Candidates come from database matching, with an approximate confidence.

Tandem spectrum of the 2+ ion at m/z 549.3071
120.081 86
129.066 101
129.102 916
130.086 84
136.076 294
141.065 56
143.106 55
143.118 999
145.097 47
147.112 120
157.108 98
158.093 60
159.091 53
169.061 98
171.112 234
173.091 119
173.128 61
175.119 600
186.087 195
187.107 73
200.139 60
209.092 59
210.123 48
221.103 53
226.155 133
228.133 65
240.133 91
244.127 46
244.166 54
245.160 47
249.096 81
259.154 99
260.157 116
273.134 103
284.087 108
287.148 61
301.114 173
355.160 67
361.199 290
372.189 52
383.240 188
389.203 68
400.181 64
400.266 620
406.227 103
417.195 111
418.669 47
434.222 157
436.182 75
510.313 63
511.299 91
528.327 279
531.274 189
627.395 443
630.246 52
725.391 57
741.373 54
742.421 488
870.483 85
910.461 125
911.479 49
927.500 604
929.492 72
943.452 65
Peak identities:
y(1) +R 175.12
y(3) +PK 400.27
y(4) +Q 528.33
y(5) +V 627.40
y(6) +D 742.42
y(7) +Q 870.48
y(8) +G 927.50
b(2) +GI 171.11
b(3) +G 228.13
y(1)-H2O 157.11
y(1)-NH3 158.09
y(3)-NH3 383.24
y(4)-H2O 510.31
y(4)-NH3 511.30
y(6)-NH3 725.39
b(3)-H2O 210.12
a(2) 143.12
a(3) 200.14
int(GQ) 186.09
int(PK) 226.16
int(GQD) 301.11
int(GQDV) 400.18
Best hit: GIGQDVQPKR
Chance of being right: 99%
Alternatives: -
PTMs: none | Elemental formula: C46H80N16O15 | Theoretical neutral mass: 1096.5989 Da | Precursor error: +0.7 ppm | Intensity explained: 55% | Observed mass: 1096.600 Da | Order not fixed by the main ion series: G1-I2, P8-K9

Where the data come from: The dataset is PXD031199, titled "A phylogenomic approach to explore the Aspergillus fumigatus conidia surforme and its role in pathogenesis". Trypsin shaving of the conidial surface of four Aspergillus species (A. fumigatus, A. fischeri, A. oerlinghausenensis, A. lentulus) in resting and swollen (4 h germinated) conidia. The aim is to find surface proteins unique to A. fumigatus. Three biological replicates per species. Sample conditions: material: conidial surface peptides (trypsin shaving); medium: potato dextrose agar. Digested with trypsin. The data come from Q Exactive HF.